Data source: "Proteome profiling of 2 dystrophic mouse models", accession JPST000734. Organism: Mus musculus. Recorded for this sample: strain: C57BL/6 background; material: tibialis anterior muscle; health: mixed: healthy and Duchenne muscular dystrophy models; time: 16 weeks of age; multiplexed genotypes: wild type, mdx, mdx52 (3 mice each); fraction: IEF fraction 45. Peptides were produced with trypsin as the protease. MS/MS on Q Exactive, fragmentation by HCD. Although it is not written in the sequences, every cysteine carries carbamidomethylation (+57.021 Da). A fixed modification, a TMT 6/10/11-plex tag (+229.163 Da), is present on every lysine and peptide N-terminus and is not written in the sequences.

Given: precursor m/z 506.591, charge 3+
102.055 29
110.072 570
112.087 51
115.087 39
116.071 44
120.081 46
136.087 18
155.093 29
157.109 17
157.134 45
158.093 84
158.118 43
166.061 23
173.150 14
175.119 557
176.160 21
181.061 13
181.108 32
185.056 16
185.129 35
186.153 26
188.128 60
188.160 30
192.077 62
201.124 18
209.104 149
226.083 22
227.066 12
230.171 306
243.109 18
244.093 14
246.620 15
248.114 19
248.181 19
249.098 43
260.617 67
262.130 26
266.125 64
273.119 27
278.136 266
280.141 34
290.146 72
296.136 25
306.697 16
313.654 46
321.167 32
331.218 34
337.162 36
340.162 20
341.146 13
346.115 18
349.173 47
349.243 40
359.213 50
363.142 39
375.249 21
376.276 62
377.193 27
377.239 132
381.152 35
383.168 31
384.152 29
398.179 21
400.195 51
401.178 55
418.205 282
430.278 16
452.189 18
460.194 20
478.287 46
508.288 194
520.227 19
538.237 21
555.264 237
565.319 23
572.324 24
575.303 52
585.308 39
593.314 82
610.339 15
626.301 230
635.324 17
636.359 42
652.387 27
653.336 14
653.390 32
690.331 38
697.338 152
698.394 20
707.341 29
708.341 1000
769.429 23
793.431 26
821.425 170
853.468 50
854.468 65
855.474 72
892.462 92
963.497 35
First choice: FESDLAAHQDR (prob. 99%)
PTMs: only the fixed ones; Calculated mass: 1516.7473 Da; Share of listed intensity explained: 74%; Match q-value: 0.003; Termini: one end was not made by the enzyme; Residues the ladder does not order: E2-S3
Annotation: 708.341 is b4, 110.072 is H immonium, 175.119 is y1, 230.171 is whole tag, 418.205 is y3, 278.136 is y4++, 555.264 is y4, 626.301 is y5, 821.425 is b5, 697.338 is y6, 209.104 is internal AH, 377.239 is b1, 892.462 is b6, 158.093 is y1-NH3, 593.314 is b3, 290.146 is y2, 266.125 is internal HQ, 401.178 is y3-NH3, 575.303 is b3-H2O, 400.195 is y3-H2O, 112.087 is R-NH3 immonium, 349.173 is y6++, 478.287 is a2, 313.654 is y5++, 120.081 is F immonium, 157.134 is internal LA-CO, 349.243 is a1, 690.331 is b4-H2O, 337.162 is internal AHQ, 963.497 is b7, 185.129 is internal LA, 381.152 is internal HQD, 280.141 is internal AAH, 181.108 is internal AH-CO, 102.055 is E immonium, 273.119 is y2-NH3, 793.431 is a5, 565.319 is a3, 538.237 is y4-NH3, 452.189 is internal AHQD, 157.109 is y1-H2O, 244.093 is internal QD